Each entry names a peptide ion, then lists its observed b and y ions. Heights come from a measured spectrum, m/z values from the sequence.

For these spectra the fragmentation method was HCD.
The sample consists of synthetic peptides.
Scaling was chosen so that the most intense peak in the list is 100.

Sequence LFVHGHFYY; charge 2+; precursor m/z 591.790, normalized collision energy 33
182.081   35 (y1), 261.160   65 (b2), 345.145   54 (y2), 346.187   27 (b6^2+), 412.180   15 (y6^2+), 419.722   26 (b7^2+), 461.714   9 (y7^2+), 492.213   3 (y3),
497.287   10 (b4), 501.253   6 (b8^2+), 535.248   9 (y8^2+), 554.309   19 (b5), 629.272   17 (y4), 686.293   21 (y5), 691.367   100 (b6), 823.352   45 (y6),
838.436   51 (b7), 922.421   29 (y7), 1001.499   5 (b8), 1069.489   10 (y8)

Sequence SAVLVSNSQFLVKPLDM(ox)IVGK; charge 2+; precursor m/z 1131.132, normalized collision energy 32
147.113   9 (y1), 159.076   10 (b2), 204.134   25 (y2), 258.145   100 (b3), 303.203   17 (y3), 371.229   69 (b4), 416.287   6 (y4), 470.297   24 (b5),
557.329   7 (b6), 563.322   12 (y5), 678.349   8 (y6), 758.404   10 (b8), 886.463   4 (b9), 888.486   53 (y8), 946.021   4 (y17^2+), 1002.564   7 (y18^2+),
1016.581   37 (y9), 1033.531   8 (b10), 1115.649   10 (y10), 1146.615   6 (b11), 1245.684   4 (b12), 1375.802   6 (y12), 1590.892   3 (y14), 1698.943   5 (b16),
1704.935   4 (y15), 1791.967   7 (y16), 1891.036   4 (y17)

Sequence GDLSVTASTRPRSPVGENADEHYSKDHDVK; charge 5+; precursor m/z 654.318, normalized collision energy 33
147.113   41 (y1), 173.056   25 (b2), 246.181   100 (y2), 286.140   18 (b3), 307.151   2 (y5^2+), 361.208   10 (y3), 373.172   11 (b4), 376.853   2 (y9^3+),
481.888   3 (y12^3+), 494.757   8 (b10^2+), 496.246   12 (y8^2+), 498.267   28 (y4), 564.775   27 (y9^2+), 573.288   16 (b6), 613.294   9 (y5), 621.333   7 (b12^2+),
629.297   31 (y10^2+), 664.849   3 (b13^2+), 686.810   14 (y11^2+), 713.376   19 (b14^2+), 722.329   15 (y12^2+), 731.357   3 (b8), 741.389   8 (y6), 762.910   5 (b15^2+),
779.350   15 (y13^2+), 791.421   14 (b16^2+), 828.421   26 (y7), 832.405   3 (b9), 855.942   19 (b17^2+), 872.382   9 (y15^2+), 912.964   8 (b18^2+), 988.506   4 (b10),
991.484   17 (y8), 1005.996   6 (b20^2+), 1070.517   5 (b21^2+), 1128.543   4 (y9), 1140.536   22 (y20^2+)

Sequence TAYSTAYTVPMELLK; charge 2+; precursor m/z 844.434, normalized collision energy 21
147.113   5 (y1), 173.092   11 (b2), 260.197   6 (y2), 336.155   20 (b3), 373.281   5 (y3), 423.187   14 (b4), 502.324   3 (y4), 524.235   7 (b5),
595.272   30 (b6), 633.344   1 (y11^2+), 676.860   1 (y12^2+), 730.417   99 (y6), 758.392   26 (y13^2+), 793.910   1 (y14^2+), 829.485   44 (y7), 859.383   12 (b8),
930.533   73 (y8), 958.452   13 (b9), 1093.596   100 (y9), 1164.633   43 (y10), 1265.681   20 (y11), 1352.713   22 (y12), 1515.776   3 (y13), 1541.756   1 (b14)

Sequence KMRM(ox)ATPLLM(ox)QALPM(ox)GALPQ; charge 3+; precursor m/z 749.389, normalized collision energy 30
147.076   19 (y1), 244.129   100 (y2), 357.213   4 (y3), 603.314   1 (b10^2+), 667.343   1 (b11^2+), 702.862   5 (b12^2+), 729.360   1 (y7), 759.404   9 (b13^2+),
842.444   1 (y8), 909.958   2 (b16^2+), 913.481   5 (y9), 945.477   6 (b17^2+), 994.012   1 (y18^2+), 1002.019   4 (b18^2+), 1404.716   1 (b12), 1517.800   3 (b13)

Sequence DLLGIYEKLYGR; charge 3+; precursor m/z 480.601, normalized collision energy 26
175.119   1 (y1), 198.106   1 (y3^2+), 229.118   18 (b2), 232.140   1 (y2), 318.695   1 (y5^2+), 342.202   2 (b3), 383.216   1 (y6^2+), 395.204   4 (y3),
399.224   1 (b4), 464.748   11 (y7^2+), 508.288   4 (y4), 512.308   1 (b5), 521.290   5 (y8^2+), 549.801   61 (y9^2+), 606.343   100 (y10^2+), 636.383   4 (y5),
662.885   1 (y11^2+), 765.425   4 (y6), 928.489   4 (y7), 1098.594   1 (y9)

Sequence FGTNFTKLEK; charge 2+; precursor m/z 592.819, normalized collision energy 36
147.113   78 (y1), 205.097   100 (b2), 276.155   36 (y2), 306.145   18 (b3), 383.229   8 (y6^2+), 389.239   52 (y3), 420.188   18 (b4), 440.250   19 (y7^2+),
490.774   18 (y8^2+), 517.334   41 (y4), 519.285   31 (y9^2+), 567.256   7 (b5), 618.382   91 (y5), 668.304   3 (b6), 765.451   83 (y6), 796.399   3 (b7),
879.493   65 (y7), 909.483   13 (b8), 980.541   25 (y8), 1037.563   47 (y9)

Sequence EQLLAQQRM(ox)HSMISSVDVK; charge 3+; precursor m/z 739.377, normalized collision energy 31
147.113   43 (y1), 246.181   100 (y2), 258.108   57 (b2), 361.208   13 (y3), 371.193   27 (b3), 484.270   9 (b8^2+), 484.277   9 (b4), 547.309   3 (y5),
551.782   4 (y10^2+), 555.314   3 (b5), 626.317   3 (b10^2+), 634.341   15 (y6), 669.833   10 (b11^2+), 703.350   9 (y12^2+), 735.353   15 (b12^2+), 747.425   9 (y7),
767.379   8 (y13^2+), 791.895   13 (b13^2+), 831.409   16 (y14^2+), 835.411   27 (b14^2+), 866.927   45 (y15^2+), 878.465   8 (y8), 923.469   31 (y16^2+), 965.497   11 (y9),
980.011   29 (y17^2+), 985.975   40 (b17^2+), 1035.509   3 (b18^2+)

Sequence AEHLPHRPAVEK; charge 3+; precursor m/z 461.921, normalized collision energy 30
147.113   25 (y1), 201.087   16 (b2), 226.119   8 (b4^2+), 276.155   4 (y2), 338.146   47 (b3), 350.211   4 (y6^2+), 418.741   9 (y7^2+), 421.225   6 (b7^2+),
451.230   18 (b4), 467.267   100 (y8^2+), 505.270   12 (b9^2+), 523.809   36 (y9^2+), 554.804   12 (b10^2+), 592.338   56 (y10^2+), 619.325   22 (b11^2+), 656.860   7 (y11^2+),
933.526   18 (y8)

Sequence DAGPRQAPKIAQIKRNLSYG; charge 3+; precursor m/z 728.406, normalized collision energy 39
187.071   21 (b2), 239.103   19 (y2), 244.093   4 (b3), 348.675   15 (b7^2+), 397.201   5 (b8^2+), 461.249   3 (b9^2+), 497.247   19 (b5), 517.791   19 (b10^2+),
539.804   2 (y9^2+), 553.309   17 (b11^2+), 575.322   2 (y10^2+), 625.305   22 (b6), 696.342   100 (b7), 709.363   14 (y6), 793.395   4 (b8), 815.979   5 (b15^2+),
837.458   29 (y7), 873.000   4 (b16^2+), 921.490   38 (b9), 929.542   2 (b17^2+), 950.542   28 (y8), 1034.574   3 (b10), 1034.592   3 (y19^2+), 1078.600   22 (y9),
1105.611   2 (b11), 1149.637   37 (y10), 1262.722   9 (y11)